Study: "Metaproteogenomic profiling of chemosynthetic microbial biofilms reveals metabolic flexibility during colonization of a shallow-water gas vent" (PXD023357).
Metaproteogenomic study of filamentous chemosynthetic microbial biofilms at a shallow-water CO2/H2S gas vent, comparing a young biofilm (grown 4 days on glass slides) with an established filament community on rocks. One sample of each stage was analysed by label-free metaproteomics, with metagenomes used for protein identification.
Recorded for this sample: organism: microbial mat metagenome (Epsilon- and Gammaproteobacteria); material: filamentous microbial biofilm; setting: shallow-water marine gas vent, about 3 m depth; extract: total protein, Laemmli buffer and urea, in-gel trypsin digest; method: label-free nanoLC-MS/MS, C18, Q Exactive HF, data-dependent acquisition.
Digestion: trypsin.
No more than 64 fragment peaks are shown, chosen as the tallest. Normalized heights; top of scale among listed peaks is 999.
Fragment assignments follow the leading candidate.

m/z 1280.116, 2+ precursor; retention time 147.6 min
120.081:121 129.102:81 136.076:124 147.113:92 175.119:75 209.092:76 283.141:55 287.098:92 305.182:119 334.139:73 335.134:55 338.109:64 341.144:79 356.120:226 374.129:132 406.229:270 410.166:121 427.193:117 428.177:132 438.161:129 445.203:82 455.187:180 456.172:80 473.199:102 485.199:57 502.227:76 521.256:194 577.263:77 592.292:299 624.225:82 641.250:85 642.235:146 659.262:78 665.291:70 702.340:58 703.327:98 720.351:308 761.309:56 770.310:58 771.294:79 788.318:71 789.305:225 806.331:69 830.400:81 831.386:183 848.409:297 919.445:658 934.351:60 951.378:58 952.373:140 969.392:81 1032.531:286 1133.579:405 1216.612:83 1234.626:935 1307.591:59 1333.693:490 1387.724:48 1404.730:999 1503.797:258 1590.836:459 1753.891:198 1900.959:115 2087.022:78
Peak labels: 1404.730 y14+ | 1234.626 y12+ | 919.445 y9+ | 1333.693 y13+ | 1590.836 y16+ | 1133.579 y11+ | 720.351 y7+ | 592.292 y6+ | 848.409 y8+ | 1032.531 y10+ | 406.229 y4+ | 1503.797 y15+ | 356.120 b4-H2O+ | 789.305 b8-NH3+ | 1753.891 y17+ | 521.256 y5+ | 831.386 y8-NH3+ | 455.187 b5-H2O+ | 642.235 b7-NH3+ | 952.373 b9-NH3+ | 374.129 b4+ | 136.076 immonium Y | 120.081 immonium F | 305.182 y3+ | 1900.959 y18+ | 473.199 b5+ | 703.327 y7-NH3+ | 147.113 y1+ | 287.098 b3+ | 641.250 b7-H2O+ | 1216.612 y12-H2O+ | 445.203 a5+ | 830.400 y8-H2O+ | 129.102 y1-H2O+ | 969.392 b9+ | 456.172 b5-NH3+ | 659.262 b7+ | 2087.022 y20+ | 334.139 internal GEF | 788.318 b8-H2O+ | 806.331 b8+ | 1307.591 b13-H2O+ | 702.340 y7-H2O+ | 951.378 b9-H2O+
First choice: GDNSVGEFYSVAVTTLAQQADTGTK 99%
Mods: none; Formula: C109H171N29O42; Calculated monoisotopic mass: 2558.2136 Da; Share of listed intensity explained: 86%; Bonds covered: 20 of 24; Observed mass: 2558.217 Da; Stretches of unproven order: G1-N3, G6-E7, G23-T24